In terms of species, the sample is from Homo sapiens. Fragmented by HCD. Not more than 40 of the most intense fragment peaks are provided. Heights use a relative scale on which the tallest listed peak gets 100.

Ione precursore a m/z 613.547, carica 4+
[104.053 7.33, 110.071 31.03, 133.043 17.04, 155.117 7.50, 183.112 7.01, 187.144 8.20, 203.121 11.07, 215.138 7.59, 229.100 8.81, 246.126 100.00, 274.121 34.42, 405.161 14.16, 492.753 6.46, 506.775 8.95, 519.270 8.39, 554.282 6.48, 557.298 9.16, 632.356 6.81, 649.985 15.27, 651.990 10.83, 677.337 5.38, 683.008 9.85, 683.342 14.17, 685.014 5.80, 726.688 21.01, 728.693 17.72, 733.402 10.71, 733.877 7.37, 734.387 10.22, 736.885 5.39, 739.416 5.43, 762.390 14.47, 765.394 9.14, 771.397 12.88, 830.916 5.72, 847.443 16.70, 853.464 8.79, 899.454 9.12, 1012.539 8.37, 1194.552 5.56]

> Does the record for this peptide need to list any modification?
Yes. To report: carbamidomethylation on C1 and carbamidomethylation on C21.

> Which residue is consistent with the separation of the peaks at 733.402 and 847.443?
The separation is 114.041, consistent with asparagine (N) at residue mass 114.043.

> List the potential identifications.
C[Carbamidomethyl]LMVTADHGPAVSGAHNTIIC[Carbamidomethyl]AR
Estimated confidence: 0.99
Competing matches: none in contention

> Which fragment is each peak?
- 104.053: imm M
- 110.071: imm H
- 133.043: a1+
- 187.144: TI-CO internal
- 215.138: TI internal
- 246.126: a2+
- 274.121: b2+
- 405.161: b3+
- 492.753: y8++
- 519.270: y4+
- 554.282: y16+++
- 632.356: y5+
- 649.985: y19+++
- 683.008: y20+++
- 683.342: y20+++ isotope
- 726.688: y21+++
- 733.402: y6+
- 733.877: y14++
- 762.390: y15++
- 830.916: y16++
- 847.443: y7+

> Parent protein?
ATP-citrate synthase (ACLY, P53396), residues 893 to 915.